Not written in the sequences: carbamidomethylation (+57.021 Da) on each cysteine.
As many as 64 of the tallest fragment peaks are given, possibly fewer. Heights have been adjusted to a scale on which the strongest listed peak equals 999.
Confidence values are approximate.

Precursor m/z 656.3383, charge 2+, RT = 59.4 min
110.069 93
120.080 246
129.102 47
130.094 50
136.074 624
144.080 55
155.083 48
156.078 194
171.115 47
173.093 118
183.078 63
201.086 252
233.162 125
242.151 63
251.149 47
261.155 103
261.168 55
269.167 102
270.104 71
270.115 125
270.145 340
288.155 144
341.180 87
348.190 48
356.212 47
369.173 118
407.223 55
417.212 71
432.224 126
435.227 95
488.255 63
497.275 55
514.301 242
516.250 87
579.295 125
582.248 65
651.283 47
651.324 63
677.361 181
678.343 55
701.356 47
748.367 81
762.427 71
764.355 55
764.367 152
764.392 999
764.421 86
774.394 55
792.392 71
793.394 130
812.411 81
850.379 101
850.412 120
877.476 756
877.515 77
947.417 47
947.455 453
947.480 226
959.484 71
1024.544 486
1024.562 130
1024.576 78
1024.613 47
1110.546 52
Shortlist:
- SSLFISYPLER - 0.90
Modifications: none
Precursor error: -19.0 ppm
Order taken from the database: S1-L3, P8-R11
Annotated peaks:
- y6, 764.392
- y7, 877.476
- Y immonium, 136.074
- y8, 1024.544
- b3-H2O, 270.145
- F immonium, 120.080
- y4, 514.301
- y5, 677.361
- b3, 288.155
- b4, 435.227
- b4-H2O, 417.212
- y4-NH3, 497.275
- internal SLF, 348.190

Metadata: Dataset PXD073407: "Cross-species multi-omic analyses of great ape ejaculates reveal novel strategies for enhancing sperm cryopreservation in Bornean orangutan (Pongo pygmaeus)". The study's record names Pan troglodytes and Pongo pygmaeus. Experimental condition: material: sperm cells. Peptides were produced with trypsin as the protease. Acquired on Orbitrap Fusion.